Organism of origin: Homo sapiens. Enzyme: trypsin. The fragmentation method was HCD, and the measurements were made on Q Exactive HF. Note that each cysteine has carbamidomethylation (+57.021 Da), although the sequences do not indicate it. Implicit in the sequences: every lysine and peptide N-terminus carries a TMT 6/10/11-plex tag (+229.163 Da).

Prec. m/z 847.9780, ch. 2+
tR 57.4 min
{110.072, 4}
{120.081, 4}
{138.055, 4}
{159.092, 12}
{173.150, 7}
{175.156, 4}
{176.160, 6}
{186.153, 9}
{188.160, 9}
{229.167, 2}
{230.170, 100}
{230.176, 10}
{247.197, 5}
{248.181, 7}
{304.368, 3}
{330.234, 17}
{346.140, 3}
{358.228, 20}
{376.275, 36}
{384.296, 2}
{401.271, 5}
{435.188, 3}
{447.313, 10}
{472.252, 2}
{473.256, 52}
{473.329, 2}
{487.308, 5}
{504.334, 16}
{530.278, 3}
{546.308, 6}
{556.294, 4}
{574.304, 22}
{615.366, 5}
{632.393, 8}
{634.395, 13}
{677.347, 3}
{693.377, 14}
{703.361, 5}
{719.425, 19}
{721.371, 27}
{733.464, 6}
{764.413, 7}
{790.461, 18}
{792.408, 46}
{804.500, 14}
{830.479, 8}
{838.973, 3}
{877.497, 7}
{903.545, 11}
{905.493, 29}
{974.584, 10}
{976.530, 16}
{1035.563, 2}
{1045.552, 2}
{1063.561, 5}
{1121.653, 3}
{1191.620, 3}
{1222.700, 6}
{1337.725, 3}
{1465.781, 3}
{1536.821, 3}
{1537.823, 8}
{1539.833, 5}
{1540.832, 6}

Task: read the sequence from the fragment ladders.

Precursor at m/z 847.9780 and 2+, hence neutral mass 1693.941 Da.

y ladder as read from the C-terminus, with water plus a proton (19.018) as the base:
y1 376.275: +357.257 = K(+229.16)
y2 504.334: +128.059 = Q
y3 632.393: +128.059 = Q
y4 719.425: +87.032 = S
y5 790.461: +71.036 = A
y6 903.545: +113.084 = L/I
y7 974.584: +71.039 = A
y8 1121.653: +147.069 = F
y9 1222.700: +101.047 = T
y10 1337.725: +115.025 = D
MH+ exceeds the last y ion by 357.22, corresponding to Q with the terminal +229.16

b ladder (N-terminus first), start = proton (1.007):
b1 358.228: +357.221 = Q with the terminal +229.16
b2 473.256: +115.028 = D
b3 574.304: +101.048 = T
b4 721.371: +147.067 = F
b5 792.408: +71.037 = A
b6 905.493: +113.085 = L/I
b7 976.530: +71.037 = A
b8 1063.561: +87.031 = S
b9 1191.620: +128.059 = Q
End of the b ladder to MH+ - H2O: 485.32 = possibly K(+229.16) + Q (order not shown)

The peptide matched here is QDTFALASQQK; its mass is calculated as 1693.940 Da. The steps do not tell L from I, so the letters chosen there are not shown by the ladders.

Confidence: 99%
Fragment ions: imm(F) = 120.081, intact tag = 230.170, a1 = 330.234, b1 = 358.228, y1 = 376.275, int. DTFA = 435.188, b2 = 473.256, y2-NH3 = 487.308, y2 = 504.334, a3 = 546.308, b3-H2O = 556.294, b3 = 574.304, y3-NH3 = 615.366, y3 = 632.393, a4 = 693.377, b4-H2O = 703.361, y4 = 719.425, b4 = 721.371, a5 = 764.413, y5 = 790.461, b5 = 792.408, precursor-H2O 2+ = 838.973, a6 = 877.497, y6 = 903.545, b6 = 905.493, y7 = 974.584, b7 = 976.530, a8 = 1035.563, b8-H2O = 1045.552, b8 = 1063.561, y8 = 1121.653, b9 = 1191.620, y9 = 1222.700, y10 = 1337.725